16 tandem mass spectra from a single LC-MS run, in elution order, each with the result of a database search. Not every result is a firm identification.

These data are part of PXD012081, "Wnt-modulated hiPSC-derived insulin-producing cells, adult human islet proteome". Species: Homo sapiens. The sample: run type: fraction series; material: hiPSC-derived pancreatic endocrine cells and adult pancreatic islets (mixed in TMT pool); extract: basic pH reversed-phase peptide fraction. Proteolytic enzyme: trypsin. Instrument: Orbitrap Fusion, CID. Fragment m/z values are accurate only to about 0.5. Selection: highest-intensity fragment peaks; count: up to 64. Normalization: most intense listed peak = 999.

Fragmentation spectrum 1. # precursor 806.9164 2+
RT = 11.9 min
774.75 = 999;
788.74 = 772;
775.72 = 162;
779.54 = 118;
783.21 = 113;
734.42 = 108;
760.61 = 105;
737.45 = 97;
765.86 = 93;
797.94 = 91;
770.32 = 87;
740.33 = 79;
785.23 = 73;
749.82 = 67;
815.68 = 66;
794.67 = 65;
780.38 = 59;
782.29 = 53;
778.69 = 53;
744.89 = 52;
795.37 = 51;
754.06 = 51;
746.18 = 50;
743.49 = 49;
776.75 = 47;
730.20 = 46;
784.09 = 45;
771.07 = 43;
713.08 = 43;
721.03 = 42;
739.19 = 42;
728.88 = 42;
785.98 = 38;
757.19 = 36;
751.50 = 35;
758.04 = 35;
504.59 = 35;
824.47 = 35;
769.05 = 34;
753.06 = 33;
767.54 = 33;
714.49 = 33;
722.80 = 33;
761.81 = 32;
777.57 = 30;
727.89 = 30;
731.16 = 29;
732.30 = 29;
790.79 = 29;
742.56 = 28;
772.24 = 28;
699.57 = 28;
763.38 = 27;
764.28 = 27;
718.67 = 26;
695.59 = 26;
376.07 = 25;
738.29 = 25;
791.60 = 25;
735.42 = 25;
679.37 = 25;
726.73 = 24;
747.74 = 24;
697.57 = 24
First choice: [+229.1629]-SM[+15.9949]SQAETEGAK[+229.1629] (90%)
Theoretical neutral mass: 1611.8180 Da
Error: +0.2 ppm
Matched intensity: 5%
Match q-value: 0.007
Species: Homo sapiens
Ion assignments:
679.37  b4
734.42  y5
735.42  y5 13C
797.94  precursor-H2O 2+

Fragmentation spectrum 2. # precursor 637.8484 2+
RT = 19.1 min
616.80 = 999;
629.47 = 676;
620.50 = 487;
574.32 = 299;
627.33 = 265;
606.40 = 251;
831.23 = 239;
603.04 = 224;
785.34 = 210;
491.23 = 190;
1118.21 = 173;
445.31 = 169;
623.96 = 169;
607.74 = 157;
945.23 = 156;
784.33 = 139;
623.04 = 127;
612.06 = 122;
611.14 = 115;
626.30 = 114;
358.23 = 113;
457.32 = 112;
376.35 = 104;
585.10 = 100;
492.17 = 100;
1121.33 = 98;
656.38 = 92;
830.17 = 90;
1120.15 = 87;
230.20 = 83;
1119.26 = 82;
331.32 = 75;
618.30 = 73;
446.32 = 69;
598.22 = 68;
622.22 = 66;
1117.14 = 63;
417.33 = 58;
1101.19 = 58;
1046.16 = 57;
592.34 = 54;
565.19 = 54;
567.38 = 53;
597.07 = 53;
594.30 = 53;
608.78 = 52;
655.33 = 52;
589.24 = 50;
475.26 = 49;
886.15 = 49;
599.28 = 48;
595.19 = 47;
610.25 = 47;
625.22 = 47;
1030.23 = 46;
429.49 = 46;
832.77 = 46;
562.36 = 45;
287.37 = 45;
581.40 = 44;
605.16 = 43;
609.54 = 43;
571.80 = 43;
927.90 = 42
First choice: [+229.1629]-TNPIETSGAR (90%)
Theoretical neutral mass: 1273.6829 Da
Error: -0.5 ppm
Matched intensity: 19%
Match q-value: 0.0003
Ion assignments:
331.32  b1
417.33  a2
445.31  b2
446.32  b2 13C
491.23  y5
620.50  y6
627.33  a4
655.33  b4
784.33  b5

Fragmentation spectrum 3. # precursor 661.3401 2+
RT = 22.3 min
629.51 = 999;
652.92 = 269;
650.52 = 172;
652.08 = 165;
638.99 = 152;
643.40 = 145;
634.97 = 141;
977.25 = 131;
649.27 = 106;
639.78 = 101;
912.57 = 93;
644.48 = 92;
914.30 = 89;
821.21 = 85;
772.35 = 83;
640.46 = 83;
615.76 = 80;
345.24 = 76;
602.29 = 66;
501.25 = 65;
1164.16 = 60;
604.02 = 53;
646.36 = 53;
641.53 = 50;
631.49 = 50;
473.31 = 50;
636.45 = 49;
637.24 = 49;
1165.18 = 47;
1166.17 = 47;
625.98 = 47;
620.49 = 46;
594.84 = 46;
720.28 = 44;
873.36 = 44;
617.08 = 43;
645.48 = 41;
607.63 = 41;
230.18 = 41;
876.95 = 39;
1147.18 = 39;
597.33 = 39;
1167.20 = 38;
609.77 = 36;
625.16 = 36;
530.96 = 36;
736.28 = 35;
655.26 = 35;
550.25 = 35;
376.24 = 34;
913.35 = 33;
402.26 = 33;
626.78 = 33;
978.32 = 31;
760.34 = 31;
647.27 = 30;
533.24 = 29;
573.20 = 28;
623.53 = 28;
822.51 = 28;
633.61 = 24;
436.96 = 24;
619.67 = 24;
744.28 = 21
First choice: [+229.1629]-DGVTGITC[+57.0215]NR (80%); alternatively [+229.1629]-DGVTGLTC[+57.0215]NR (20%)
The I/L forms fit the peaks equally well.
Ion assignments (best match):
345.24  b1
473.31  a3
501.25  b3
533.24  y4-NH3
550.25  y4
602.29  b4
652.08  precursor-H2O 2+
720.28  y6
772.35  b6
821.21  y7
873.36  b7
977.25  y9
978.32  y9 13C

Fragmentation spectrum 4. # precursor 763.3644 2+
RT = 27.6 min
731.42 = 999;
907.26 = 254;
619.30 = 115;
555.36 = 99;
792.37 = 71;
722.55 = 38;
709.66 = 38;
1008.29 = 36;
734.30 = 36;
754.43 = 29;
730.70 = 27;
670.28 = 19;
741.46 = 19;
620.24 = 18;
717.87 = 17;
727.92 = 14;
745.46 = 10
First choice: [+229.1629]-SLC[+57.0215]SDDTPM[+15.9949]VR (90%)
Theoretical neutral mass: 1524.7115 Da
Error: +1.8 ppm
Matched intensity: 30%
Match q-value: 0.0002
Species: Homo sapiens
Ion assignments:
619.30  y5
620.24  y5 13C
734.30  y6
754.43  precursor-H2O 2+
792.37  b5
907.26  b6
1008.29  b7

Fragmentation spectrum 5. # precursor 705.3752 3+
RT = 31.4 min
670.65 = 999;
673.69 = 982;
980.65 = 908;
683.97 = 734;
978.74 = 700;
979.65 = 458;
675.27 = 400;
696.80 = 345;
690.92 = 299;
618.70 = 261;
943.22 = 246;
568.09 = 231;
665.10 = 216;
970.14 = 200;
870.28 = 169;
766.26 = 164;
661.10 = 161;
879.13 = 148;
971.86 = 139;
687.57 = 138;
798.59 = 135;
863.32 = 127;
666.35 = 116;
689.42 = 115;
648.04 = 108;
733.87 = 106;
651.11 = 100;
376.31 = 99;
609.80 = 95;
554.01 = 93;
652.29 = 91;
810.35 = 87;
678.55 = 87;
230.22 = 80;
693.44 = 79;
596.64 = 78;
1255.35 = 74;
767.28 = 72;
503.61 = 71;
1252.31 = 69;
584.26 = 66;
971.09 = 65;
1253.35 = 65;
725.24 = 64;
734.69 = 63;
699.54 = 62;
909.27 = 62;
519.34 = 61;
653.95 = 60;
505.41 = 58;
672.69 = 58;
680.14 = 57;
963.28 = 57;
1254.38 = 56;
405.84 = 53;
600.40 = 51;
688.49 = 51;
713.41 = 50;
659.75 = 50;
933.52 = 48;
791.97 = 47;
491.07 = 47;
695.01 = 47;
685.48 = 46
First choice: [+229.1629]-C[+57.0215]EEK[+229.1629]ETLTC[+57.0215]EK[+229.1629] (99%)
Theoretical neutral mass: 2113.1004 Da
Error: +1.6 ppm
Matched intensity: 23%
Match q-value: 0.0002
Species: Homo sapiens
Ion assignments:
376.31  y1
568.09  b5 2+
609.80  b6-NH3 2+ or b6-H2O 2+
618.70  b6 2+
648.04  b3
665.10  y3
666.35  b7-NH3 2+ or b7-H2O 2+
675.27  b7 2+
733.87  y8 2+
766.26  y4
767.28  y4 13C
798.59  y9 2+
863.32  y10 2+
870.28  b10 2+
879.13  y5
963.28  y6-NH3

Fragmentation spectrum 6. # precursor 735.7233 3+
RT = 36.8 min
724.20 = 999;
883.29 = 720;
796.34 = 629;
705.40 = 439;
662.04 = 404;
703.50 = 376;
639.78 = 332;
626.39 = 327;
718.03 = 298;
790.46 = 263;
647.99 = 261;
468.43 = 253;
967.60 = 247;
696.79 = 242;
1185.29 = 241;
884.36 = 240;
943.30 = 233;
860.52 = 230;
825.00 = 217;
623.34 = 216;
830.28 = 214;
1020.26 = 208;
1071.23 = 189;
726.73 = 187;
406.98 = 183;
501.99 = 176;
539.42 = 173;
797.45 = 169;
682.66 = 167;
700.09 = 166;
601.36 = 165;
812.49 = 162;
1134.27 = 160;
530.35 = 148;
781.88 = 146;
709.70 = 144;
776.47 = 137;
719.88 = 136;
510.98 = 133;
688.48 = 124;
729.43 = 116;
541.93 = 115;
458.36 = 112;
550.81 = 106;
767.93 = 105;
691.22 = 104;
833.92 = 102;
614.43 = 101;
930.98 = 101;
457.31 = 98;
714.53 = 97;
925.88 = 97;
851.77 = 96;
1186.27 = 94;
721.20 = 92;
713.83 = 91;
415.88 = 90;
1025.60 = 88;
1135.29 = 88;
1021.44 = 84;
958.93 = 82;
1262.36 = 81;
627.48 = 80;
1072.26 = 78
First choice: [+229.1629]-DGQAQTLQNHSGLSAPVPR (99%)
Theoretical neutral mass: 2204.1501 Da
Error: -0.9 ppm
Matched intensity: 44%
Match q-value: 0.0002
Species: Homo sapiens
Ion assignments:
510.98  y10 2+
626.39  y6
627.48  y6 13C
662.04  b10 2+
688.48  y13 2+
705.40  b11 2+
790.46  b13 2+
796.34  y8
797.45  y8 13C
830.28  b6
833.92  b14 2+
883.29  y9
884.36  y9 13C
930.98  y18 2+
943.30  b7
967.60  b17 2+
1020.26  y10
1021.44  y10 13C
1071.23  b8
1072.26  b8 13C
1134.27  y11
1135.29  y11 13C
1185.29  b9
1186.27  b9 13C
1262.36  y12

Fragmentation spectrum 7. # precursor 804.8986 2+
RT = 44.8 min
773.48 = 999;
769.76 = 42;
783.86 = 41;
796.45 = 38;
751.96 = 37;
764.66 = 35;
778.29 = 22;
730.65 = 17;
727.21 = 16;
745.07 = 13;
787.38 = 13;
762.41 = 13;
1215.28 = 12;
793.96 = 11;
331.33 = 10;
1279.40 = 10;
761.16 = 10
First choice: [+229.1629]-SWEEQM[+15.9949]IEVGR (60%); alternatively none of these (40%)
Ion assignments: no ion series assigned

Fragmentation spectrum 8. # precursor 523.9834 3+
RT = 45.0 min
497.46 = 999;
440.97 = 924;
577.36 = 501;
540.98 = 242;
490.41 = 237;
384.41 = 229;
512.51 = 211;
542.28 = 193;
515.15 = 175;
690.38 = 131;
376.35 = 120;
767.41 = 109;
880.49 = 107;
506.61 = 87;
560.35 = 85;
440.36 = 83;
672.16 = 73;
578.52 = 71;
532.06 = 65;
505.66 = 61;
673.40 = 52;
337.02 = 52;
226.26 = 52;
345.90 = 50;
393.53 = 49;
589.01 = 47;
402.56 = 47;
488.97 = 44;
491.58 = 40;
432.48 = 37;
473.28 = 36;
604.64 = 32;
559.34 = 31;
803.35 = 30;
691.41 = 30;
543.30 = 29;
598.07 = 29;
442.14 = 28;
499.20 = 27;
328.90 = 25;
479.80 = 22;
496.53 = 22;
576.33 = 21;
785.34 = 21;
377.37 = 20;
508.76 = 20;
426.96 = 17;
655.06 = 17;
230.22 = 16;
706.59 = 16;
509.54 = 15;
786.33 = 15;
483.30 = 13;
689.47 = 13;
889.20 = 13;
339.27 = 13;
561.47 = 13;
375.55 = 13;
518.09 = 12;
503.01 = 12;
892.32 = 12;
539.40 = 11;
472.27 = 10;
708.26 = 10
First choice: [+229.1629]-SPQPQLLSNK[+229.1629] (99%)
Theoretical neutral mass: 1568.9292 Da
Error: -0.5 ppm
Matched intensity: 74%
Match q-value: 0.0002
Species: Homo sapiens
Ion assignments:
376.35  y1
377.37  y1 13C
384.41  b5 2+
440.97  b6 2+
473.28  y2-NH3
490.41  y2
491.58  y2 13C
497.46  b7 2+
515.15  y7 2+
540.98  b8 2+
542.28  b3
543.30  b3 13C
559.34  y3-H2O
560.35  y3-NH3
561.47  y3-NH3 13C
577.36  y3
578.52  y3 13C
690.38  y4
691.41  y4 13C
767.41  b5
880.49  b6

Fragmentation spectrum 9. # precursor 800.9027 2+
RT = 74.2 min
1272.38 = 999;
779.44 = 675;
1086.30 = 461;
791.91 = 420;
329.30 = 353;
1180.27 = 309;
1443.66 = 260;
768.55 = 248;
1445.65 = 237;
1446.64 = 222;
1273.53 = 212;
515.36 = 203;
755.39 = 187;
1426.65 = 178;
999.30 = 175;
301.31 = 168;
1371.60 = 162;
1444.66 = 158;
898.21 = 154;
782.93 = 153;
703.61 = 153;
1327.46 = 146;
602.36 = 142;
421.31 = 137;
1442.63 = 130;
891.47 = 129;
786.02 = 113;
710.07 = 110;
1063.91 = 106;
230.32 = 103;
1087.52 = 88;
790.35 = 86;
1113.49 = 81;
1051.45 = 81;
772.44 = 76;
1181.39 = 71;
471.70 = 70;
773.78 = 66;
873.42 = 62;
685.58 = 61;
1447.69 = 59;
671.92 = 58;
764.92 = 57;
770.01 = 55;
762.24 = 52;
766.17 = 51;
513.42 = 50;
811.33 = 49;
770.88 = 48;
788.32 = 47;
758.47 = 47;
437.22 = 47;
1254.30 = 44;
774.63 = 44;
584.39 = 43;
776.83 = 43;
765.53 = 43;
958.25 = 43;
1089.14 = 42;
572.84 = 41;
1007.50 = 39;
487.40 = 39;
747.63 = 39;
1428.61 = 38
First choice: [+229.1629]-VWSTSTC[+57.0215]EFVR (99%)
Theoretical neutral mass: 1599.7918 Da
Error: -0.6 ppm
Matched intensity: 53%
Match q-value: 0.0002
Species: Homo sapiens
Ion assignments:
301.31  a1
329.30  b1
421.31  y3
487.40  a2
515.36  b2
584.39  b3-H2O
602.36  b3
710.07  y5
772.44  b5-H2O
790.35  b5
791.91  precursor-H2O 2+
811.33  y6
873.42  b6-H2O
891.47  b6
898.21  y7
999.30  y8
1051.45  b7
1086.30  y9
1180.27  b8
1181.39  b8 13C
1272.38  y10
1273.53  y10 13C
1327.46  b9
1426.65  b10

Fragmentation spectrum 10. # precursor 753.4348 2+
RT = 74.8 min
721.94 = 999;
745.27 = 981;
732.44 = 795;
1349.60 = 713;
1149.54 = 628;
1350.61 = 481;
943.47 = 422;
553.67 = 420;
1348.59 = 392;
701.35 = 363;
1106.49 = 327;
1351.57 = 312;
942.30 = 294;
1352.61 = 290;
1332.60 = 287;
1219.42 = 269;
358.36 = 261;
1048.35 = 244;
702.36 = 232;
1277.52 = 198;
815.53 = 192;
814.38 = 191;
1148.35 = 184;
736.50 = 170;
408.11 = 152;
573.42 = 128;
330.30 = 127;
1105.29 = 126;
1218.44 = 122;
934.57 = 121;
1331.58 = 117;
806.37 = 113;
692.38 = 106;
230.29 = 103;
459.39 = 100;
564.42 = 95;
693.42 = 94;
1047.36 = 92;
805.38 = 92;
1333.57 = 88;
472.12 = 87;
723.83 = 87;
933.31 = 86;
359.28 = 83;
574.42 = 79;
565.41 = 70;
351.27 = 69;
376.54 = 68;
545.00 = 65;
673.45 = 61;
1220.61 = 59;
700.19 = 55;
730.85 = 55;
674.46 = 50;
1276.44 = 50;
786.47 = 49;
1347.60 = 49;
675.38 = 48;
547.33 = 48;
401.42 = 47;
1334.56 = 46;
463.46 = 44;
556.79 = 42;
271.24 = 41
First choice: [+229.1629]-QTNQLQYLLR (99%)
Theoretical neutral mass: 1504.8565 Da
Error: -0.9 ppm
Matched intensity: 30%
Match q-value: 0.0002
Species: Homo sapiens
Ion assignments:
271.24  y2-NH3
330.30  a1
358.36  b1
359.28  b1 13C
401.42  y3
459.39  b2
547.33  y4-NH3
564.42  y4
573.42  b3
673.45  a4
692.38  y5
701.35  b4
745.27  precursor-NH3 2+
786.47  a5
805.38  y6
814.38  b5
933.31  y7
942.30  b6
1047.36  y8
1105.29  b7
1148.35  y9
1218.44  b8
1331.58  b9

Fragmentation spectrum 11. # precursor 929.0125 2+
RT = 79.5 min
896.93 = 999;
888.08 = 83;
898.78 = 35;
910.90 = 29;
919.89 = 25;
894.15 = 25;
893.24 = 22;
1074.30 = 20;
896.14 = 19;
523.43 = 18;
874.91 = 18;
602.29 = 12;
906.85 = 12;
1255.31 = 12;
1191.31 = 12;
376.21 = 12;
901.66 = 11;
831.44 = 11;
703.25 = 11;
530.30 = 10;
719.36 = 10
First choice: [+229.1629]-TGTLTQNEM[+15.9949]IFK[+229.1629] (90%)
Theoretical neutral mass: 1856.0119 Da
Error: -0.8 ppm
Matched intensity: 5%
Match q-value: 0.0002
Ion assignments:
376.21  y1
831.44  b6
919.89  precursor-H2O 2+
1074.30  b8

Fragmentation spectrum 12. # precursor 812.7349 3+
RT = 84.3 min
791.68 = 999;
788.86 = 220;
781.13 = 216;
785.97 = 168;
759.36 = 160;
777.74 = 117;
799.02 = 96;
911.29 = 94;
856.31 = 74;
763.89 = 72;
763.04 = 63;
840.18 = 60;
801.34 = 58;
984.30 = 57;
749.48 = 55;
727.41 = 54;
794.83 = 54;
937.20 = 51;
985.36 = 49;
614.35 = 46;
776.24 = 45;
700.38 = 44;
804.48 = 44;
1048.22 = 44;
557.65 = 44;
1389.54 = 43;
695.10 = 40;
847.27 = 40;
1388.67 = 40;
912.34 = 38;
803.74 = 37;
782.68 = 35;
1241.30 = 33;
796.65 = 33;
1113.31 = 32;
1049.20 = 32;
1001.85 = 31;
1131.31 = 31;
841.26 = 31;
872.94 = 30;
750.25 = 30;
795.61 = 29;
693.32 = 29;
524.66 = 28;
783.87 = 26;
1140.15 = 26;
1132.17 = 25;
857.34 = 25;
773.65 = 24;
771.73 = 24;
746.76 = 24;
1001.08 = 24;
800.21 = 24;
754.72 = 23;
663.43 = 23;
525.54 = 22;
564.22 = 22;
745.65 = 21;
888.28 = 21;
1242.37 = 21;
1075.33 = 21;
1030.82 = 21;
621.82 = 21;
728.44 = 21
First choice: [+229.1629]-QQQLEQEQFHAFEEM[+15.9949]IR (99%)
Theoretical neutral mass: 2435.1742 Da
Error: +3.5 ppm
Matched intensity: 21%
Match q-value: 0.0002
Species: Homo sapiens
Ion assignments:
524.66  y8 2+
564.22  y4
614.35  b3
693.32  y5
727.41  b4
728.44  b4 13C
799.02  b11 2+
840.18  y6
841.26  y6 13C
856.31  b5
857.34  b5 13C
911.29  y7
912.34  y7 13C
984.30  b6
1048.22  y8
1049.20  y8 13C
1113.31  b7
1388.67  b9
1389.54  b9 13C

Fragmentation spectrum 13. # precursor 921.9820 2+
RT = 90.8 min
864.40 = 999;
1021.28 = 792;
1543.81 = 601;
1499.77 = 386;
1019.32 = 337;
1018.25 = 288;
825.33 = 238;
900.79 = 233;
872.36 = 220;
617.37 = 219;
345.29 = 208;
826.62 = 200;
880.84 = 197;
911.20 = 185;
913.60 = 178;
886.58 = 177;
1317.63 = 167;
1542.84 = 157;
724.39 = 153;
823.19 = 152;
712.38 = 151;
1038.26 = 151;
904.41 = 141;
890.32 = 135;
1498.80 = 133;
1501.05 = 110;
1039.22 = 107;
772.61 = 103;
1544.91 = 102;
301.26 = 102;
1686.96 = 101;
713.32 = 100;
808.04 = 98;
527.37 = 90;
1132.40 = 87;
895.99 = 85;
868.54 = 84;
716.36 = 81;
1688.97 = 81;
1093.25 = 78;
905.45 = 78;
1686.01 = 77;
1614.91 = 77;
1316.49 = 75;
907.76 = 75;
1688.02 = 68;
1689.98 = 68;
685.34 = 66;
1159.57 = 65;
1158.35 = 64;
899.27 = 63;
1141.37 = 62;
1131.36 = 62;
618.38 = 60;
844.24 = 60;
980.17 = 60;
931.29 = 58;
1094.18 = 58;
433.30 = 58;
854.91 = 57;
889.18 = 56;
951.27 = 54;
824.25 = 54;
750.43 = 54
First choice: [+229.1629]-APEGQLPAFNEDGLR (90%)
Theoretical neutral mass: 1841.9475 Da
Error: +1.1 ppm
Matched intensity: 14%
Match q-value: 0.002
Species: Homo sapiens
Ion assignments:
301.26  b1
345.29  y3
527.37  b3
685.34  y6-H2O
712.38  b5
825.33  b6
904.41  y8-NH3 or b7-H2O
1316.49  y12
1498.80  b12
1542.84  y14

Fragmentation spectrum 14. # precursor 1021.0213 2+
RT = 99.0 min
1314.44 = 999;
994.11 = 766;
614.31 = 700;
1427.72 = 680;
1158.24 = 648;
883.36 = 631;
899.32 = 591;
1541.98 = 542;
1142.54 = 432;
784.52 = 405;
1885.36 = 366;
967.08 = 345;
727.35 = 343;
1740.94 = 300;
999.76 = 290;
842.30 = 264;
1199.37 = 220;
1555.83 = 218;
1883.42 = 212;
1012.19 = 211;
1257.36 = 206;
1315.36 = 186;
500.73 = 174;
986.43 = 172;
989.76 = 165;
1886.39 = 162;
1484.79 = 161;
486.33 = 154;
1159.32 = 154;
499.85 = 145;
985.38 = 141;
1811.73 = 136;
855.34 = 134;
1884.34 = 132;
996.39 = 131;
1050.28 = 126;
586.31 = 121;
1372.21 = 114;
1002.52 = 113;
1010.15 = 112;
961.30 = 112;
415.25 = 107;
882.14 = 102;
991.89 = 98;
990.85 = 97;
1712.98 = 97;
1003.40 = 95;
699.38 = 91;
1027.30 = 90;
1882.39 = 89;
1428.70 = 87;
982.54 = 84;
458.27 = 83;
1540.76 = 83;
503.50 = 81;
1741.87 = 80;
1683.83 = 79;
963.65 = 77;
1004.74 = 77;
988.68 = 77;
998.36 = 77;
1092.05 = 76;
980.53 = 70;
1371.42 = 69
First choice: [+229.1629]-AGGAQLGVMQGPMGPMGPR (99%)
Theoretical neutral mass: 2040.0270 Da
Error: +0.5 ppm
Matched intensity: 61%
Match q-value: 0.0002
Species: Homo sapiens
Ion assignments:
415.25  b3
458.27  a4
486.33  b4
586.31  a5
614.31  y6 or b5
699.38  a6
727.35  b6
784.52  b7
842.30  y8
855.34  a8
883.36  b8
899.32  y9
996.39  b9-H2O
1012.19  precursor-H2O 2+
1027.30  y10
1142.54  b10
1158.24  y11
1159.32  y11 13C
1199.37  b11
1257.36  y12
1314.44  y13
1315.36  y13 13C
1427.72  y14
1428.70  y14 13C
1484.79  b14
1555.83  y15
1683.83  y17
1712.98  b16
1740.94  y18
1741.87  y18 13C

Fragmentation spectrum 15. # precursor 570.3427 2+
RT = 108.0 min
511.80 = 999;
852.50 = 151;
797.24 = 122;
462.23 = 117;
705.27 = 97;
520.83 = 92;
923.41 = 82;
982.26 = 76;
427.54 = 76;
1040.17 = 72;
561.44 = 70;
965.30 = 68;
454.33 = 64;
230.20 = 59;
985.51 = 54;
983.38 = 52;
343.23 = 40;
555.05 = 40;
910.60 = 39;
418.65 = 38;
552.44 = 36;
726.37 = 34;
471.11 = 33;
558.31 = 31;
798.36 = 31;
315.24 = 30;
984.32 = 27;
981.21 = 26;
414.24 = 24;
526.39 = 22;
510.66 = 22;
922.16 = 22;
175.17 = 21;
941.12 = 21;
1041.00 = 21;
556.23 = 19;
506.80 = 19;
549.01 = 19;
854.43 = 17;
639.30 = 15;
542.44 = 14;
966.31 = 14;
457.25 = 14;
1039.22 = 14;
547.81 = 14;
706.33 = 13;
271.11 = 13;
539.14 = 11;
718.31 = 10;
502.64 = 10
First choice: [+229.1629]-IASGFFLR (99%)
Theoretical neutral mass: 1138.6702 Da
Error: +0.6 ppm
Matched intensity: 22%
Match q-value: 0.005
Species: Homo sapiens
Ion assignments:
175.17  y1
315.24  a1
343.23  b1
414.24  b2
558.31  b4
561.44  precursor-H2O 2+
705.27  b5
706.33  b5 13C
726.37  y6
797.24  y7
798.36  y7 13C
852.50  b6

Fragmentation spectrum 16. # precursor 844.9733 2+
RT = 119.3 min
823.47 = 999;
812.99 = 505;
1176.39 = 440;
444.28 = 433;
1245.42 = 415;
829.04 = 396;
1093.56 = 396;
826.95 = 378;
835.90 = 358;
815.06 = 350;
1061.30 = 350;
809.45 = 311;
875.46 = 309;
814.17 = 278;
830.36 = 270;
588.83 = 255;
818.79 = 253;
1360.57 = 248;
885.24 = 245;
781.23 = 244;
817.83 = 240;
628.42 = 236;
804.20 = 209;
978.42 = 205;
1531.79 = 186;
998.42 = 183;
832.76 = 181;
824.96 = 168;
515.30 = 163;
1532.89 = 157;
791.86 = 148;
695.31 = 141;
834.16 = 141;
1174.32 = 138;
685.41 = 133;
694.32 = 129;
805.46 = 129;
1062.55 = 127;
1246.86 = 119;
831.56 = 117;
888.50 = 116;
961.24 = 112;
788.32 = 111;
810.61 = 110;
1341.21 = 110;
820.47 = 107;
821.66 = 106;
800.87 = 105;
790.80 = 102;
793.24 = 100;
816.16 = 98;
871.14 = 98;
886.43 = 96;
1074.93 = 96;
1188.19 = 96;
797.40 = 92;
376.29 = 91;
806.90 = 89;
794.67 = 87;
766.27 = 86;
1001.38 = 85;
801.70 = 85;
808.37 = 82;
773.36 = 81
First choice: [+229.1629]-VDALGEALQTTVSR (99%)
Theoretical neutral mass: 1687.9308 Da
Error: +0.8 ppm
Matched intensity: 25%
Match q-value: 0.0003
Species: Homo sapiens
Ion assignments:
444.28  b2
515.30  b3
685.41  b5
804.20  y7
835.90  precursor-H2O 2+
875.46  y8
885.24  b7
886.43  b7 13C
998.42  b8
1061.30  y10
1174.32  y11
1245.42  y12
1360.57  y13